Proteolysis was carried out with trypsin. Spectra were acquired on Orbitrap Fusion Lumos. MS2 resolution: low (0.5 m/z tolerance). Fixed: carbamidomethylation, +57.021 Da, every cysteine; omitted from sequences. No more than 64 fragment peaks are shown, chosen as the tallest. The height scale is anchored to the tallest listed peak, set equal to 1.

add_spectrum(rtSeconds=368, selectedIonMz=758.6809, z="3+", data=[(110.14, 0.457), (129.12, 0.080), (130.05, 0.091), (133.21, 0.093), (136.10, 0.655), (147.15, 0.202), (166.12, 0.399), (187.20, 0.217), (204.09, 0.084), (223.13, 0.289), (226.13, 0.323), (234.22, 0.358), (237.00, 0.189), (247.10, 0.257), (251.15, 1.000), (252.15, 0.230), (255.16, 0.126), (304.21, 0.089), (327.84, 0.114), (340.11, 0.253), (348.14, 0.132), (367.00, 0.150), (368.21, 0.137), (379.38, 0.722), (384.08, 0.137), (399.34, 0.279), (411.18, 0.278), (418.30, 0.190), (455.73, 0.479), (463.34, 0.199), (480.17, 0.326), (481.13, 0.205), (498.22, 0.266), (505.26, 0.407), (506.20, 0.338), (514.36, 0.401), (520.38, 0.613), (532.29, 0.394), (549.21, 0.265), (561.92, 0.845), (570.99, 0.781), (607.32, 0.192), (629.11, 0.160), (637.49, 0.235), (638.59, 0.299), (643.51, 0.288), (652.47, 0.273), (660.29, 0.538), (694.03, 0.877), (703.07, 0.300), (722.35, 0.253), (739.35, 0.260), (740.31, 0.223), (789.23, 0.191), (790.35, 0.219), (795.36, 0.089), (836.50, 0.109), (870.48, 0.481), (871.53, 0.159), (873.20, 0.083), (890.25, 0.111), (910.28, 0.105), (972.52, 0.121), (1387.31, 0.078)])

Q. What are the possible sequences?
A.
1) LHCSHCDETYTLPQNGTIK (confidence 99%)

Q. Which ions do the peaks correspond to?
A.
110.14	imm. H
129.12	y1-H2O
130.05	y1-NH3
136.10	imm. Y
147.15	y1
223.13	a2
251.15	b2
379.38	y7 2+
411.18	b3
418.30	y4
455.73	b7 2+
480.17	b4-H2O
498.22	b4
520.38	b8 2+
532.29	y5
561.92	b9-H2O 2+
570.99	b9 2+
638.59	b16 3+
652.47	b10 2+
660.29	y6
703.07	b11 2+
739.35	y7-H2O
795.36	b6
870.48	y8
871.53	y8 isotope
910.28	b7

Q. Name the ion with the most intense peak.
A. m/z 251.15 is labelled b2, which refers to the first 2 residues (LH), charge 1+.

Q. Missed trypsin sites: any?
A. The peptide contains none.

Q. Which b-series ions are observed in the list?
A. b2, b3, b4, b6, b7, b8, b9, b10, b11 and b16.

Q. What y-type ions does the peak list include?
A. y1, y4, y5, y6, y7 and y8.